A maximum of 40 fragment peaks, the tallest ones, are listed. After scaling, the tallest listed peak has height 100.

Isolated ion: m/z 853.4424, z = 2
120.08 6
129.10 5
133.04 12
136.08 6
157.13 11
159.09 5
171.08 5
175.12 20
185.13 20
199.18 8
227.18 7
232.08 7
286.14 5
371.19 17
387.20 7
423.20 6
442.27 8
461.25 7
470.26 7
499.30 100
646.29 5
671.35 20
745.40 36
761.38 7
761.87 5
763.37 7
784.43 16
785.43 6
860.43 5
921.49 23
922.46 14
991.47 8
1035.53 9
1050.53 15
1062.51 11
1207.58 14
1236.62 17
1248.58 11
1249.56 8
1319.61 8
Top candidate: ALADVWEHLGDPVQR, fairly confident
PTMs: none
Chemical formula: C76H116N22O23
Monoisotopic mass: 1704.8584 Da
Precursor mass error: +7.0 ppm
Matched intensity: 63%
Bonds covered: 9 of 14
Neutral mass: 1704.870 Da
Peak assignments:
120.08 6 n/a
129.10 5 n/a
133.04 12 n/a
136.08 6 n/a
157.13 11 a2
159.09 5 W immonium
171.08 5 n/a
175.12 20 y1
185.13 20 b2
199.18 8 n/a
227.18 7 n/a
232.08 7 n/a
286.14 5 n/a
371.19 17 b4
387.20 7 n/a
423.20 6 int HLGD
442.27 8 a5
461.25 7 y8 2+
470.26 7 b5
499.30 100 y4
646.29 5 n/a
671.35 20 y6
745.40 36 n/a
761.38 7 y13 2+
761.87 5 n/a
763.37 7 n/a
784.43 16 y7
785.43 6 n/a
860.43 5 n/a
921.49 23 y8
922.46 14 n/a
991.47 8 n/a
1035.53 9 b9
1050.53 15 y9
1062.51 11 n/a
1207.58 14 b11
1236.62 17 y10
1248.58 11 n/a
1249.56 8 n/a
1319.61 8 n/a
Likely interfering peptide: ILC(cam)AGEAMDPSLWSR [z=2] - b2 (227.18) | b3 (387.20) | y6 (745.40) | y7 (860.43) | y8 (991.47) | y9 (1062.51) | y11 (1248.58) | y12 (1319.61)

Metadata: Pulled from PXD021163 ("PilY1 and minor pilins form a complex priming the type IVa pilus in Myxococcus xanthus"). The sample material stems from Myxococcus xanthus DK 1622. Sample conditions: strain: DK1622 derivative. enzyme=trypsin. The measurements were made on Q Exactive.